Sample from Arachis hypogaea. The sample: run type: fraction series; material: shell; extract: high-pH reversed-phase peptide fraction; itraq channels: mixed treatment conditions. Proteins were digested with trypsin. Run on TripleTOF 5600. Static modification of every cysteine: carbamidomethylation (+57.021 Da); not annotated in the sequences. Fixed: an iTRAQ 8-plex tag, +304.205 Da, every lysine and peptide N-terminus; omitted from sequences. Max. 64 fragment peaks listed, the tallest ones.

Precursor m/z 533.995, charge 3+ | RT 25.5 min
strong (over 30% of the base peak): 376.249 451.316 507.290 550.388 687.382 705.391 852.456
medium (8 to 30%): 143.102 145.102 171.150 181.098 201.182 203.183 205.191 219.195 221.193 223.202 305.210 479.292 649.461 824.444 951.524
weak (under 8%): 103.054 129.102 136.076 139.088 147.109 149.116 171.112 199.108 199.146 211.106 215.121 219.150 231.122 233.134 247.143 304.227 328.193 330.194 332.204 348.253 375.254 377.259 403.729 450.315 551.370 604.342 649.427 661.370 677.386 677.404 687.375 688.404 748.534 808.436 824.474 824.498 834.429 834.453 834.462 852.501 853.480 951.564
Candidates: {"AMPTFVVVK": "99%"}
Intensity explained: 68%
Bond coverage: 8 of 8
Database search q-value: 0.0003
Precursor neutral mass: 1598.963 Da
Fragment annotation: 507.290: b2, 376.249: b1, 451.316: y1, 687.382: b4-H2O, 550.388: y2, 852.456: b5, 705.391: b4, 649.461: y3, 479.292: a2, 305.210: tag ion, 181.098: int(PT-H2O), 171.150: int(VV-CO), 951.524: b6, 834.453: b5-H2O, 348.253: a1, 219.150: int(FV-CO), 748.534: y4, 199.108: int(PT), 199.146: int(VV), 171.112: int(PT-CO), 247.143: int(FV), 604.342: b3